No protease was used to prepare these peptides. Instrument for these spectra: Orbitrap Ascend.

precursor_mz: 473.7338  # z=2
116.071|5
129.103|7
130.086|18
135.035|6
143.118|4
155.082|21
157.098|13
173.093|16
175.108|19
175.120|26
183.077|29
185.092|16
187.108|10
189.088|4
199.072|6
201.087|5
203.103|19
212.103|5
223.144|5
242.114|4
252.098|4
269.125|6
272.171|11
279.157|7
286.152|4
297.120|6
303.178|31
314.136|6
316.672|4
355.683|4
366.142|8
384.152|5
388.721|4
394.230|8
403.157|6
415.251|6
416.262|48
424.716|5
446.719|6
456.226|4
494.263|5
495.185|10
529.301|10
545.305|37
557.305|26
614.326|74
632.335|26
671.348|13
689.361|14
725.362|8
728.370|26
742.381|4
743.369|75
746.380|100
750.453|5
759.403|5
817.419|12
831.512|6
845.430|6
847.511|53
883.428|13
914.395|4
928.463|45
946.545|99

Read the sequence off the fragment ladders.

Since the precursor at m/z 473.7338 has charge 2+, its neutral mass is 945.453 Da.

y-ion ladder, read starting at the C-terminus, from H2O plus a proton (19.018):
y1 175.120: +156.102 = R
y2 303.178: +128.058 = Q
y3 416.262: +113.084 = L/I
y4 545.305: +129.043 = E
y5 632.335: +87.030 = S
y6 689.361: +57.026 = G
y7 746.380: +57.019 = G
y8 817.419: +71.039 = A
Last y ion to whole peptide (MH+): 129.04 = E

Match = EAGGSEIQR, mass (calc.) = 945.452 Da. The mass differences alone cannot distinguish L from I.

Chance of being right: 0.99
Identified fragments: y7 (746.38); y5-H2O (614.33); y3 (416.26); y4 (545.31); y2 (303.18); b2-H2O (183.08); y5 (632.34); y1 (175.12); y7-H2O (728.37); a2 (173.09); y6 (689.36); y6-H2O (671.35); y8 (817.42); b4-H2O (297.12); b5-H2O (384.15); b2 (201.09); y5 2+ (316.67); y2-NH3 (286.15)